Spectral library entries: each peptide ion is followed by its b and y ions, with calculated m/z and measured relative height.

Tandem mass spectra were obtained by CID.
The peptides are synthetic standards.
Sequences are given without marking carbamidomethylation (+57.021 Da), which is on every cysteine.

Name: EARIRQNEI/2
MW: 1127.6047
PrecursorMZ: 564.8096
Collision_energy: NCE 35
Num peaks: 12
357.188 3 b3
377.720 2 b6 2+
386.719 2 y6 2+
434.741 12 b7 2+
464.770 3 y7 2+
470.272 2 b4
499.262 53 b8 2+
500.288 100 y8 2+
503.246 2 y4
626.373 3 b5
659.347 4 y5
772.431 6 y6

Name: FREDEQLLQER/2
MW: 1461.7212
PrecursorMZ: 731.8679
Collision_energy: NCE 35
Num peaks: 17
304.162 13 y2
432.220 12 y3
433.219 8 b3
459.719 1 b7 2+
545.304 19 y4
548.246 96 b4
644.812 1 b10 2+
658.388 20 y5
677.289 28 b5
786.447 33 y6
805.348 10 b6
915.489 100 y7
918.432 22 b7
1030.516 20 y8
1031.516 33 b8
1159.559 43 y9
1288.617 27 b10

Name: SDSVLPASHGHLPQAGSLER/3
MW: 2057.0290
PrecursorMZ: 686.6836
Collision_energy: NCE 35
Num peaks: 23
290.098 2 b3
389.167 3 b4
429.227 14 y8 2+
485.769 3 y9 2+
502.251 5 b5
544.760 4 b11 2+
561.299 2 y5
582.810 1 y11 2+
601.302 11 b12 2+
632.336 4 y6
651.339 3 y12 2+
670.341 1 b7
694.855 2 y13 2+
730.374 2 y14 2+
749.376 2 b15 2+
778.900 100 y15 2+
835.442 28 y16 2+
857.448 13 y8
884.976 7 y17 2+
928.492 8 y18 2+
970.532 1 y9
1088.512 1 b11
1201.596 5 b12

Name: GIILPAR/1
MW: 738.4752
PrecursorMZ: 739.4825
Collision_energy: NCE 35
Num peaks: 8
284.197 100 b3
343.209 94 y3
397.281 24 b4
456.293 52 y4
494.334 6 b5
565.371 15 b6
569.377 27 y5
682.461 9 y6

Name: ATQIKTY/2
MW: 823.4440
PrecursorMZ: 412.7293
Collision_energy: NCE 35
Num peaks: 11
173.092 34 b2
182.081 18 y1
283.129 42 y2
301.151 16 b3
326.687 82 y5 2+
377.211 17 y6 2+
524.308 79 y4
542.330 10 b5
643.377 23 b6
652.366 100 y5
753.414 2 y6